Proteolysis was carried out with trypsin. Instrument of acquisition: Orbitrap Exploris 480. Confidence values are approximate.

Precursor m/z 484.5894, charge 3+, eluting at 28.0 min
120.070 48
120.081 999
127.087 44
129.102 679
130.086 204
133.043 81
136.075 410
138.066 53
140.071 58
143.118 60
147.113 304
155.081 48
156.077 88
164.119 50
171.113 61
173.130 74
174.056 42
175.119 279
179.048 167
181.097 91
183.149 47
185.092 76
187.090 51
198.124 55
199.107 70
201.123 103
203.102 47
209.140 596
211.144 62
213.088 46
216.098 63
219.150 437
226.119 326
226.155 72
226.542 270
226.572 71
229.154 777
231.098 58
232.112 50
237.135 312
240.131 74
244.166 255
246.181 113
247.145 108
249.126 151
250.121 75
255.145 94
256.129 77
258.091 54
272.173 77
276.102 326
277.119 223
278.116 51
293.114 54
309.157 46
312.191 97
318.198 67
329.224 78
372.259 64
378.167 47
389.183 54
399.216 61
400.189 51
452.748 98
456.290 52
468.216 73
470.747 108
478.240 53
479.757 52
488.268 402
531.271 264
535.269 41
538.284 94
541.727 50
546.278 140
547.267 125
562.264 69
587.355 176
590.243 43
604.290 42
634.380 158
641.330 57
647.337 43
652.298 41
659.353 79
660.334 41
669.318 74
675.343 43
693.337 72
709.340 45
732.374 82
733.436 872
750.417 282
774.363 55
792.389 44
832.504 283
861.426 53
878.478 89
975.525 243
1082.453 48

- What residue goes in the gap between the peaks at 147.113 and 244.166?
  The match is proline (P): gap 97.053, residue mass 97.053.

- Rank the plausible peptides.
  - VFETPQYSQKPK (confidence 99%)

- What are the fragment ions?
  imm F = 120.081, y1-H2O = 129.102, a2 = 219.150, imm Y = 136.075, y8++ = 488.268, y1 = 147.113, y6 = 750.417, y2 = 244.166, y8 = 975.525, y1-NH3 = 130.086, y5 = 587.355, b2 = 247.145, y7 = 878.478, int(PQYSQK) = 732.374, y2-H2O = 226.155, y3 = 372.259, int(PQY) = 389.183, y8-NH3++ = 479.757, int(FET) = 378.167

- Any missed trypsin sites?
  Missed sites: 0.